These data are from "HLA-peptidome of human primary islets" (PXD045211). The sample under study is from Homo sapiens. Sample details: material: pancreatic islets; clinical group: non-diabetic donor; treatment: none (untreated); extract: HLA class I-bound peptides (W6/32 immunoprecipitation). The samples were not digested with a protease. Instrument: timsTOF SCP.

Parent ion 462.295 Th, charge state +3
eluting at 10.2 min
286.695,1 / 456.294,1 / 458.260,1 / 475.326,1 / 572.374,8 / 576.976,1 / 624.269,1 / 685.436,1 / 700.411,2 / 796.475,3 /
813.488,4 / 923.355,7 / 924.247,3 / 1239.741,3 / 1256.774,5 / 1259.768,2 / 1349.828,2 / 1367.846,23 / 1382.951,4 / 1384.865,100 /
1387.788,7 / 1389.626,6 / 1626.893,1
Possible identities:
1. KTRISNLPTVKK (0.90)
Modifications: none | Elemental formula: C61H113N19O17 | Calculated mass: 1383.8562 Da | Share of listed intensity explained: 69% | Cleavages seen: 4 of 11 | Stretches of unproven order: T2-N6, T9-K12
Ion assignments:
286.695,1 (y5++) / 456.294,1 (precursor-H2O+++) / 458.260,1 (?) / 475.326,1 (y4) / 572.374,8 (y5) / 576.976,1 (?) / 624.269,1 (?) / 685.436,1 (y6) / 700.411,2 (b6) / 796.475,3 (b7-NH3) /
813.488,4 (b7) / 923.355,7 (?) / 924.247,3 (?) / 1239.741,3 (y11-NH3) / 1256.774,5 (y11) / 1259.768,2 (?) / 1349.828,2 (?) / 1367.846,23 (?) / 1382.951,4 (?) / 1384.865,100 (precursor) /
1387.788,7 (?) / 1389.626,6 (?) / 1626.893,1 (?)